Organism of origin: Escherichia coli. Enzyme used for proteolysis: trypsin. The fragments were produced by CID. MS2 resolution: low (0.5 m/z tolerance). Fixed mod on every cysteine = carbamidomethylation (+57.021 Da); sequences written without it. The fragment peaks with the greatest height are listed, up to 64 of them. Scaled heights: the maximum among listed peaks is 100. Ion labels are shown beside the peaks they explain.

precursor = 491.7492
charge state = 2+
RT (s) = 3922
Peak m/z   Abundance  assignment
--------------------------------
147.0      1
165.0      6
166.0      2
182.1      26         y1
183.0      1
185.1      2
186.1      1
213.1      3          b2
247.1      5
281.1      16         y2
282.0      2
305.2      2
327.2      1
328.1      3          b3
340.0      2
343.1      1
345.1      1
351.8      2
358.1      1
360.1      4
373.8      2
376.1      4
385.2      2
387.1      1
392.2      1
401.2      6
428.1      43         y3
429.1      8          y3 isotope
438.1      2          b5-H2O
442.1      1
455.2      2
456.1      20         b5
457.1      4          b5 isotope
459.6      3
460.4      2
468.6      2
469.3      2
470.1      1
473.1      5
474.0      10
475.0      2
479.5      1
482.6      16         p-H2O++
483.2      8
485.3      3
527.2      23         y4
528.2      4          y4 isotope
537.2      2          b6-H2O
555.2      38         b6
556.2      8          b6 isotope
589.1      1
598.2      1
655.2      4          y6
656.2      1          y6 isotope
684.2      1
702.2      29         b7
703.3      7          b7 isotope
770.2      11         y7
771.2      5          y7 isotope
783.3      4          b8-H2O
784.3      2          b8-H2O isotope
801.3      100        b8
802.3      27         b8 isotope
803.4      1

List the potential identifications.
VLDGAVM[Oxidation]VY, probability 0.99

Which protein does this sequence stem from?
Elongation factor G (fusA, P0A6N0), residues 105 to 113.

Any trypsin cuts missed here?
No site was missed.